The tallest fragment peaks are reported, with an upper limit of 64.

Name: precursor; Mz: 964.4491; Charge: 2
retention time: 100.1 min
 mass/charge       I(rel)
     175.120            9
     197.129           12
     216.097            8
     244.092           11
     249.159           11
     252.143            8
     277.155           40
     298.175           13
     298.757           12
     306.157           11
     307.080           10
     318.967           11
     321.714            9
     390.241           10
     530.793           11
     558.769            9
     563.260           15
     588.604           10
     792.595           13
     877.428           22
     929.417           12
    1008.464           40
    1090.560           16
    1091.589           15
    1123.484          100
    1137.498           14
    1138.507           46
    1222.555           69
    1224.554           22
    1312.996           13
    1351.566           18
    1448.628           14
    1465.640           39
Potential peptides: {"LTTFNEVDMSNIQEMR": "almost certain"}
PTMs: none; Matched intensity: 61%; Organism: Mus musculus; Precursor neutral mass: 1926.884 Da; Termini: one end was not made by the enzyme; Stretches of unproven order: L1-F4, N5-E6, N11-I12, Q13-E14
Assignments: 175.120 (y1); 197.129 (b2-H2O); 216.097 (internal NE-CO); 244.092 (internal NE); 298.175 (b3-H2O); 306.157 (y2); 563.260 (y4); 877.428 (y7); 1008.464 (y8); 1123.484 (y9); 1138.507 (b10); 1222.555 (y10); 1448.628 (y12-NH3); 1465.640 (y12)

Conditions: The biological source of the sample is Mus musculus. Recorded for this sample: strain: EMT6; tumor type: breast cancer; extract: membrane-enriched fraction. Protease used: trypsin. Note that the data were acquired on Q Exactive with HCD fragmentation.